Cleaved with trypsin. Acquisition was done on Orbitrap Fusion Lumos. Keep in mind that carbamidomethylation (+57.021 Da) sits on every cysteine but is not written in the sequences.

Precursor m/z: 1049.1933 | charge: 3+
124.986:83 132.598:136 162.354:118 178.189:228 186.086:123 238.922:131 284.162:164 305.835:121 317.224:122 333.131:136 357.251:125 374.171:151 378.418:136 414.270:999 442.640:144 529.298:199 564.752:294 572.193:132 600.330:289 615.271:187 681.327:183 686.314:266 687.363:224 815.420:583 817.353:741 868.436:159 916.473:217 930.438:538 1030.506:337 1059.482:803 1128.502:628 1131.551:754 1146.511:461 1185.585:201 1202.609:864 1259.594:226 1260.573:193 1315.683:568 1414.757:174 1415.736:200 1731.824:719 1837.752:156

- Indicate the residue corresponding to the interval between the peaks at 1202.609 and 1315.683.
  The step is 113.074; leucine or isoleucine (L/I) has residue mass 113.084 and matches it.

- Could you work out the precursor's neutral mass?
  It is 3144.558 Da, since (m/z − 1.00728) × 3 gives that value.

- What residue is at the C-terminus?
  K, lysine.

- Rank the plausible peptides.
  EREEAAMLESLTSANVVLATNTGASADGPLK (confident, 99%)

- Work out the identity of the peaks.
  y_3 at 357.25; y_4 at 414.27; y_5 at 529.30; y_6 at 600.33; y_7 at 687.36; y_9 at 815.42; y_10 at 916.47; y_11 at 1030.51; y_12 at 1131.55; y_13 at 1202.61; y_14 at 1315.68; y_15 at 1414.76; b_5 at 615.27; b_6 at 686.31; b_7 at 817.35; b_8 at 930.44; b_9 at 1059.48; b_10 at 1146.51; b_11 at 1259.59; b_16 at 1731.82; y_13-NH3 at 1185.59; b_10-H2O at 1128.50; b_10-H2O++ at 564.75; int(AN) at 186.09

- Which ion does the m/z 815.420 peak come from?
  For m/z 815.420, the assignment is y_9: the last 9 residues (GASADGPLK), charge 1+.

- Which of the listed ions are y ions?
  y3, y4, y5, y6, y7, y9, y10, y11, y12, y13, y14 and y15.

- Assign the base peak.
  m/z 414.270 = y_4; the last 4 residues (GPLK), charge 1+.